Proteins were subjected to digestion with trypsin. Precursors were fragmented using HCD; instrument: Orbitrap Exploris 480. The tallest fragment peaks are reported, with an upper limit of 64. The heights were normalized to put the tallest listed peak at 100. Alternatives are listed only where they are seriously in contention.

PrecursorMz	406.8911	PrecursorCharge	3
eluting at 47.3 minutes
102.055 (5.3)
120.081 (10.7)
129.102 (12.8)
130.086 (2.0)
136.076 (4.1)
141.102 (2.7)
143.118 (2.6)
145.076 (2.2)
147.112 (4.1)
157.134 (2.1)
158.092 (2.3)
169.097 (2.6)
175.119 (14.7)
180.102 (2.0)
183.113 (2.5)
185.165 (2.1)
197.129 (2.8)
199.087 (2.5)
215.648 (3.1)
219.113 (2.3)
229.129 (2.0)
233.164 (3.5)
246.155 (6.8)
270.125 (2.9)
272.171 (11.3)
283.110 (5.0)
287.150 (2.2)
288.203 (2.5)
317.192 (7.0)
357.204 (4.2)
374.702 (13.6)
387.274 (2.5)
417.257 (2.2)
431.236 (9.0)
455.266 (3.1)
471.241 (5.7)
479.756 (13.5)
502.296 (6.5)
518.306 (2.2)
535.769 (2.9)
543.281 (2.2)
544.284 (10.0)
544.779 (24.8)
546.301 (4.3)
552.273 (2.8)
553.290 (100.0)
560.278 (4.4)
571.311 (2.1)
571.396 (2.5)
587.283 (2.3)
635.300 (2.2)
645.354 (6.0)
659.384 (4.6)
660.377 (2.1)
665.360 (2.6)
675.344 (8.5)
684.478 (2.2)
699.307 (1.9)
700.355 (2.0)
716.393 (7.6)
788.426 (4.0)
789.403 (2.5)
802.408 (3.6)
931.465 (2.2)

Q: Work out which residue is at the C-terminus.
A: It is arginine (R).

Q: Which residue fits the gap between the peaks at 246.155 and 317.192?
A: Gap 71.037: alanine (A), residue mass 71.037.

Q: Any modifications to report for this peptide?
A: None to report.

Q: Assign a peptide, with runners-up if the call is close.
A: IFRLEENAAR
Estimated confidence: very high

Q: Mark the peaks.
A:
y_9^2+ 553.290
y_9-NH3^2+ 544.779
y_1 175.119
y_8^2+ 479.756
imm F 120.081
y_9-H2O^2+ 544.284
y_4 431.236
y_3 317.192
y_2 246.155
y_8-NH3^2+ 471.241
imm E 102.055
b_5 659.384
y_5 560.278
int(FRLE) 546.301
b_6 788.426
y_7 802.408
a_2 233.164
y_1-NH3 158.092
b_3 417.257
y_2-NH3 229.129

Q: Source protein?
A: Branched-chain-amino-acid aminotransferase (BT_3892, Q8A0X9, Bacteroides thetaiotaomicron), residues 71 to 80 (other genes whose proteins hold it: 8).

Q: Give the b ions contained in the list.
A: b3, b5 and b6.

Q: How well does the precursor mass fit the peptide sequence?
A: That is an error of -0.2 ppm, since the calculated m/z is 406.8912.

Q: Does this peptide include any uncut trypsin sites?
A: Missed cleavages: 1; C-terminal to R3.